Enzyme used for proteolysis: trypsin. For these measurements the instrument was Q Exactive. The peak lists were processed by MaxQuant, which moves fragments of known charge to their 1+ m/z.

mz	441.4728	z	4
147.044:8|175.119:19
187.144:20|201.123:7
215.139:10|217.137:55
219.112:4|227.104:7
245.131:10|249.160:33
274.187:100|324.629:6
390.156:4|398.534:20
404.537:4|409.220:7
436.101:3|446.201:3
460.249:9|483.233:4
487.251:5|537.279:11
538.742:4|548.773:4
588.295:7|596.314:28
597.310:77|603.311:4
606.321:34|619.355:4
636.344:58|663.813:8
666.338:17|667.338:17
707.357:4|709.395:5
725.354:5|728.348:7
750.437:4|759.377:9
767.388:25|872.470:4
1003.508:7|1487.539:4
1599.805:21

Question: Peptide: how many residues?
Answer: Residues: 14.

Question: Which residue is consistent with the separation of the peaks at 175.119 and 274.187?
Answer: Gap of 99.068 observed, consistent with residue mass 99.068 for valine (V).

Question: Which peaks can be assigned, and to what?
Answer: {"y1+": 175.119, "y2+": 274.187, "y4+": 460.249, "y5+": 597.310, "y6+": 728.348, "y13+": 1599.805, "b6+": 759.377, "b7+": 872.470, "a2+": 249.160, "p+++": 588.295, "internal RPND": 483.233}

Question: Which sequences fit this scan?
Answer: YLRPNDIYMHADVR
Assignment confidence: 0.99
Close rivals: none in contention

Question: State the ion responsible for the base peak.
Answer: The peak at m/z 274.187 is the ion y2+, which here means the last 2 residues (VR), charge 1+.

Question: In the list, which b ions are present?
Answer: b6 and b7.

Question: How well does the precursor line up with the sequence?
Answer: The error is 0.0 ppm relative to the theoretical m/z of 441.4728.